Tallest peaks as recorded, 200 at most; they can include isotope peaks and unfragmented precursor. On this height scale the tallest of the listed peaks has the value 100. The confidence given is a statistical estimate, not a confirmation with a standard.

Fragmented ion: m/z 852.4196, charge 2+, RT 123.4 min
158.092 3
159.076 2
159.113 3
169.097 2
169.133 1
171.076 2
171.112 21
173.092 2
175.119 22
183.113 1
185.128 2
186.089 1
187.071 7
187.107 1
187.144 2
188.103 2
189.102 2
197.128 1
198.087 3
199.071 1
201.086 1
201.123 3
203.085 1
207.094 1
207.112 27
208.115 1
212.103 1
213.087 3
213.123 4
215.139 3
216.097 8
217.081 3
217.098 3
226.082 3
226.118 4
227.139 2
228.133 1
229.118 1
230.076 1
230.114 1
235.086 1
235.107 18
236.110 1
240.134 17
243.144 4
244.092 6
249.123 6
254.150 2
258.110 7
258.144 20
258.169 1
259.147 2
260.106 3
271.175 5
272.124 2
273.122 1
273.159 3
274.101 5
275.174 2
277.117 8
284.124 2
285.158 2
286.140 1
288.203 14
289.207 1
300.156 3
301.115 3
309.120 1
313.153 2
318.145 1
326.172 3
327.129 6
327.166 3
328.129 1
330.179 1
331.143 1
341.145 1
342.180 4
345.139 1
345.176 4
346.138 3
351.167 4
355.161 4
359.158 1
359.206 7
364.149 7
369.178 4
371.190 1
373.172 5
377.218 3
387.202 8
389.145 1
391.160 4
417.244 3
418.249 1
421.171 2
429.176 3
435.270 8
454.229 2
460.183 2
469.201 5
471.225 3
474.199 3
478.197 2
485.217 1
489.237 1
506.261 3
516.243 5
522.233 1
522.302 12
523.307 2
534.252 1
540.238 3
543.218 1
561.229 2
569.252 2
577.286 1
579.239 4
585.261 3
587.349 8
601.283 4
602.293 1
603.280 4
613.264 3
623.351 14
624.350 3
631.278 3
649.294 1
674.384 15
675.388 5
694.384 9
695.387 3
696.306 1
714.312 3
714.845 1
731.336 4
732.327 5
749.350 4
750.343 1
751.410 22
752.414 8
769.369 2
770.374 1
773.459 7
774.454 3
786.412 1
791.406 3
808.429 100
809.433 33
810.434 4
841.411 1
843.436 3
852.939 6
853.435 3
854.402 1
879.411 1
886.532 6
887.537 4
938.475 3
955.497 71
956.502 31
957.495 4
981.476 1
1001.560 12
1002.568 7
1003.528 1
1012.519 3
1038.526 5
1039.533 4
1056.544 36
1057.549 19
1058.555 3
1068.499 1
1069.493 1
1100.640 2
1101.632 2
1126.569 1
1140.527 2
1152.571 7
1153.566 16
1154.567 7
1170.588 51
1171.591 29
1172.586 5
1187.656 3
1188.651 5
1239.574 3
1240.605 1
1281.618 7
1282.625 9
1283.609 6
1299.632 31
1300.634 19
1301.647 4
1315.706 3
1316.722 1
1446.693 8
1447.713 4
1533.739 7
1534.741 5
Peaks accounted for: 175.12 y1, 288.20 y2, 435.27 y3, 522.30 y4, 623.35 y5, 694.38 y6, 751.41 y7, 808.43 y8, 955.50 y9, 1056.54 y10, 1170.59 y11, 1299.63 y12, 1446.69 y13, 1533.74 y14, 171.11 b2, 258.14 b3, 534.25 b5, 749.35 b7, 158.09 y1-NH3, 271.18 y2-NH3, 791.41 y8-NH3, 938.48 y9-NH3, 1038.53 y10-H2O, 1152.57 y11-H2O, 1153.57 y11-NH3, 577.29 y11-NH3^2+, 1281.62 y12-H2O, 714.85 y13-H2O^2+, 240.13 b3-H2O, 387.20 b4-H2O, 516.24 b5-H2O, 731.34 b7-H2O, 506.26 a5, 173.09 AT internal, 183.11 LS-H2O internal, 186.09 GGA internal, 188.10 NT-CO internal, 198.09 NT-H2O internal, 201.12 LS internal, 207.11 SF-CO internal, 212.10 GAT-H2O internal, 216.10 NT internal, 217.10 SF-H2O internal, 226.08 EN-H2O internal, 230.11 GAT internal, 235.11 SF internal, 244.09 EN internal, 249.12 TF internal, 277.12 FE internal, 327.13 ENT-H2O internal, 345.14 ENT internal, 346.14 SFE-H2O internal, 364.15 SFE internal, 391.16 FEN internal, 208.12 SF-CO internal isotope, 236.11 SF internal isotope, 259.15 b3 isotope, 289.21 y2 isotope, 328.13 ENT-H2O internal isotope, 523.31 y4 isotope, 624.35 y5 isotope, 695.39 y6 isotope, 752.41 y7 isotope, 809.43 y8 isotope, 810.43 y8 2nd isotope, 956.50 y9 isotope, 1039.53 y10-H2O isotope, 1057.55 y10 isotope, 1058.56 y10 2nd isotope, 1154.57 y11-NH3 isotope, 1171.59 y11 isotope, 1172.59 y11 2nd isotope, 1282.63 y12-H2O isotope, 1300.63 y12 isotope, 1301.65 y12 2nd isotope, 1534.74 y14 isotope
Putative peptide: GLSFENTFGGATSFLR
Conf.: secure
Mods: none | Chemical formula: C77H114N20O24 | Calculated monoisotopic mass: 1702.8315 Da | Precursor error: -4.0 ppm | Matched intensity: 71% | Cleavages seen: 14 of 15 | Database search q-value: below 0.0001 | From protein: Agmatinase (speB-3, Q5LQM1) | Position in protein: 23-38 | Taxon: Ruegeria pomeroyi | Observed mass: 1702.825 Da | Order not shown by the fragments: G1-L2

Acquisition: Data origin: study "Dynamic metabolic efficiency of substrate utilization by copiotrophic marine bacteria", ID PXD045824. Species listed for the study: Alteromonas macleodii and Ruegeria pomeroyi DSS-3. Sample details: strain: DSS-3; material: cells; medium: acetate. The protein sample was treated with trypsin for digestion. Instrument of acquisition: Orbitrap Fusion.